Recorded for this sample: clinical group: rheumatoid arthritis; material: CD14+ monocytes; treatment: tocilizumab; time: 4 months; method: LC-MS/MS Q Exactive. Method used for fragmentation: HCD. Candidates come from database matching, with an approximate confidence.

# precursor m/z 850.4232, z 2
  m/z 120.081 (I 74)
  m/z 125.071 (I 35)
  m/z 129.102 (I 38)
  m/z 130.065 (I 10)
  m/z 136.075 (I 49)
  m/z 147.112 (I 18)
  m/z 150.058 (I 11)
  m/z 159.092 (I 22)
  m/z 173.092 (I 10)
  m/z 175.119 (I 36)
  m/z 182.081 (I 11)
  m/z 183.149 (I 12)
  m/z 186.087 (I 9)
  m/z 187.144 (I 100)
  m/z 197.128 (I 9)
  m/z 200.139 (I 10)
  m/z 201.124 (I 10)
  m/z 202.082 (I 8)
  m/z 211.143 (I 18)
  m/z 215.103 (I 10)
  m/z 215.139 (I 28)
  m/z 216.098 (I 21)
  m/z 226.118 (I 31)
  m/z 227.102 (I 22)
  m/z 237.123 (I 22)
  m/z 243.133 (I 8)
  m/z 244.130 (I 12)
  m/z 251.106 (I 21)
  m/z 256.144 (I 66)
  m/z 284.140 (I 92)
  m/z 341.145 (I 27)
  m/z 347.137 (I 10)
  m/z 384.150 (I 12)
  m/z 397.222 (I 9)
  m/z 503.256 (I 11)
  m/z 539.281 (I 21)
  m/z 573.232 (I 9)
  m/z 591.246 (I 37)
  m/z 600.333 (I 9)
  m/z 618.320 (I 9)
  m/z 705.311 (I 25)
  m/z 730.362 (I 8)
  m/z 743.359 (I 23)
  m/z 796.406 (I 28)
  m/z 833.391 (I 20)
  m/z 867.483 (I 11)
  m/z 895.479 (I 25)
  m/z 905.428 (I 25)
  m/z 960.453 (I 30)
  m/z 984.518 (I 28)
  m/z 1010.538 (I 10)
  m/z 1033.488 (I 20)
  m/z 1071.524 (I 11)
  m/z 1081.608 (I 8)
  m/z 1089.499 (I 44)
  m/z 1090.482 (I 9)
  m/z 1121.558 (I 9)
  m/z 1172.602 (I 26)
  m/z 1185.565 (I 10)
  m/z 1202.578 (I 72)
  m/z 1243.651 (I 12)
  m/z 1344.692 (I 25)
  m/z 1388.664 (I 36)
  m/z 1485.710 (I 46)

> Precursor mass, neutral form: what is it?
Take the m/z, subtract 1.00728, multiply what remains by 2, and you get 1698.832 Da.

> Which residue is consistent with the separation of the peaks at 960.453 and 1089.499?
The two peaks differ by 129.046; this matches glutamate (E), residue mass 129.043.

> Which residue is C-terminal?
Residue: methionine (M).

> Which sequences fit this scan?
- TIPWLENRVPENTM, 0.99

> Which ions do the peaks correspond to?
187.144  a2
1202.578  y10
1485.710  y12
1089.499  y9
591.246  y5
1388.664  y11
960.453  y8
215.139  b2
796.406  int PWLENR
341.145  int PEN
743.359  y12^2
159.092  W immonium
251.106  y2
150.058  y1
1010.538  b8
347.137  y3-H2O
1185.565  y10-NH3
397.222  int IPW
197.128  b2-H2O
573.232  y5-H2O

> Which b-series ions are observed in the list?
b2 and b8.

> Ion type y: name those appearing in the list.
y1, y2, y5, y8, y9, y10, y11 and y12.

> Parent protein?
Alpha-actinin-1 (ACTN1, P12814), residues 293 to 306.